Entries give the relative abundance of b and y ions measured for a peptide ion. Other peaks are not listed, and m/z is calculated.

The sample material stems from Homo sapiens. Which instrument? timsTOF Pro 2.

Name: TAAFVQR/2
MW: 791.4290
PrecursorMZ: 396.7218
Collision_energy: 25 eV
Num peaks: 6
244.1292 201 b3
402.2459 395 y3
549.3143 983 y4
618.3246 201 b6
620.3515 999 y5
691.3886 503 y6

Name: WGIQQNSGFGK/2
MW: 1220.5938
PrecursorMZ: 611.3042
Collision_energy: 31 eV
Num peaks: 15
244.1080 579 b2
357.1921 436 b3
408.2242 198 y4
485.2507 444 b4
495.2562 190 y5
609.2991 491 y6
613.3093 579 b5
727.3522 95 b6
737.3577 587 y7
814.3842 87 b7
865.4163 999 y8
978.5003 373 y9
1018.4741 333 b9
1035.5217 785 y10
1075.4956 349 b10

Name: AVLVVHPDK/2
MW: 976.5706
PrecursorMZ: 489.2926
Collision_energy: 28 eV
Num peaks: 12
262.1397 134 y2
284.1969 160 b3
359.1925 260 y3
383.2653 212 b4
482.3337 220 b5
496.2514 249 y4
595.3198 564 y5
619.3926 215 b6
694.3882 957 y6
807.4723 999 y7
831.4723 163 b8
906.5407 165 y8

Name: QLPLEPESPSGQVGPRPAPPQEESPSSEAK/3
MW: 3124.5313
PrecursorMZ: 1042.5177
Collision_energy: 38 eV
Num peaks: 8
581.3293 446 b5
882.4316 553 y17²⁺
894.4567 388 b8
1116.5482 570 y22²⁺
1263.6216 363 b12
1273.1119 999 y25²⁺
1442.7017 339 y28²⁺
1454.7017 685 b28²⁺

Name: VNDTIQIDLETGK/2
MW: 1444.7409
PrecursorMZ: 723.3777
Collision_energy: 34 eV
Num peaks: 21
204.1343 122 y2
214.1186 188 b2
305.1819 183 y3
329.1456 559 b3
430.1932 394 b4
434.2245 366 y4
543.2773 607 b5
547.3086 336 y5
662.3356 778 y6
671.3359 346 b6
775.4196 587 y7
784.4199 201 b7
899.4469 145 b8
903.4782 999 y8
1012.5309 244 b9
1016.5623 607 y9
1117.6100 455 y10
1141.5735 168 b10
1232.6368 384 y11
1242.6212 107 b11
1346.6798 137 y12

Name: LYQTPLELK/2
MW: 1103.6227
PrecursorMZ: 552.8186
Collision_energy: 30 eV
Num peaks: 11
277.1547 567 b2
389.2395 248 y3
405.2133 829 b3
502.3235 411 y4
506.2609 460 b4
599.3763 545 y5
700.4240 999 y6
716.3978 383 b6
828.4825 553 y7
958.5244 390 b8
991.5459 340 y8

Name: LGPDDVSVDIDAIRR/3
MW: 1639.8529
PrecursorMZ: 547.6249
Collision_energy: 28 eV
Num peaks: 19
258.1743 230 y4²⁺
372.2298 255 y6²⁺
383.1925 41 b4
429.7432 281 y7²⁺
479.2774 204 y8²⁺
498.2195 294 b5
515.3412 160 y4
522.7935 227 y9²⁺
572.3276 268 y10²⁺
629.8411 370 y11²⁺
630.3682 137 y5
684.3199 172 b7
687.3546 466 y12²⁺
735.8810 380 y13²⁺
743.4523 166 y6
764.3917 999 y14²⁺
858.4792 306 y7
898.4153 121 b9
957.5476 32 y8

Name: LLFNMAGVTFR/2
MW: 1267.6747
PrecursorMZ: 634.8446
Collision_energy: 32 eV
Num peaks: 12
227.1754 478 b2
423.2350 521 y3
488.2867 102 b4
522.3035 393 y4
579.3250 461 y5
619.3272 179 b5
650.3621 999 y6
690.3643 521 b6
747.3858 555 b7
781.4025 222 y7
895.4454 487 y8
1042.5139 879 y9

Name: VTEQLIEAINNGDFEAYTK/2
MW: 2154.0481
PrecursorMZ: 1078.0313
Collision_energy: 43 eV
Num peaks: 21
248.1605 427 y2
411.2238 521 y3
458.2245 487 b4
482.2609 495 y4
571.3086 743 b5
611.3035 495 y5
684.3926 999 b6
758.3719 316 y6
813.4352 845 b7
873.3989 376 y7
884.4724 85 b8
930.4203 658 y8
997.5565 939 b9
1044.4633 632 y9
1111.5994 470 b10
1158.5062 640 y10
1271.5902 410 y11
1282.6638 640 b12
1342.6273 222 y12
1471.6699 102 y13
1584.7540 85 y14

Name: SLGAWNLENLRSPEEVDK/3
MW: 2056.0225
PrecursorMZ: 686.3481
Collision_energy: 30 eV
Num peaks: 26
258.1448 202 b3
262.1397 256 y2
329.1819 326 b4
480.2433 79 y8²⁺
490.2508 231 y4
515.2612 76 b5
536.7853 243 y9²⁺
593.8068 278 y10²⁺
629.3042 145 b6
658.3281 288 y11²⁺
714.8701 126 y12²⁺
716.3461 171 y6
719.8755 85 b13²⁺
742.3882 41 b7
771.8915 281 y13²⁺
803.3781 79 y7
864.9312 408 y14²⁺
871.4308 202 b8
898.4523 79 b16²⁺
900.4498 436 y15²⁺
928.9605 999 y16²⁺
955.9658 187 b17²⁺
959.4792 70 y8
985.5025 202 y17²⁺
1072.5634 161 y9
1186.6062 35 y10

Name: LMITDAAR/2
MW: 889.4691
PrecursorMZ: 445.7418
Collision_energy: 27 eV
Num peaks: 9
245.1318 38 b2
246.1561 12 y2
317.1932 78 y3
358.2159 23 b3
432.2201 93 y4
459.2636 8 b4
533.2678 448 y5
646.3519 999 y6
777.3923 198 y7

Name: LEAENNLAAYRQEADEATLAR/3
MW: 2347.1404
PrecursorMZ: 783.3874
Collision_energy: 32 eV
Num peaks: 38
243.1339 144 b2
314.1711 84 b3
359.2401 64 y3
423.7194 58 y8²⁺
443.2137 139 b4
460.2878 78 y4
531.3250 56 y5
552.2700 78 y10²⁺
557.2566 78 b5
623.3148 53 b11²⁺
630.3206 180 y11²⁺
660.3675 43 y6
671.2995 96 b6
687.3441 54 b12²⁺
711.8522 168 y12²⁺
747.3708 205 y13²⁺
751.8654 79 b13²⁺
775.3945 112 y7
782.8893 371 y14²⁺
784.3835 999 b7
787.3839 50 b14²⁺
839.4314 133 y15²⁺
844.8973 59 b15²⁺
846.4316 102 y8
855.4207 53 b8
896.4528 148 y16²⁺
909.4186 80 b16²⁺
926.4578 75 b9
944.9372 43 b17²⁺
953.4743 177 y17²⁺
975.4742 37 y9
1017.9956 260 y18²⁺
1052.0031 65 b19²⁺
1053.5142 634 y19²⁺
1089.5211 19 b10
1103.5327 30 y10
1118.0354 58 y20²⁺
1245.6222 9 b11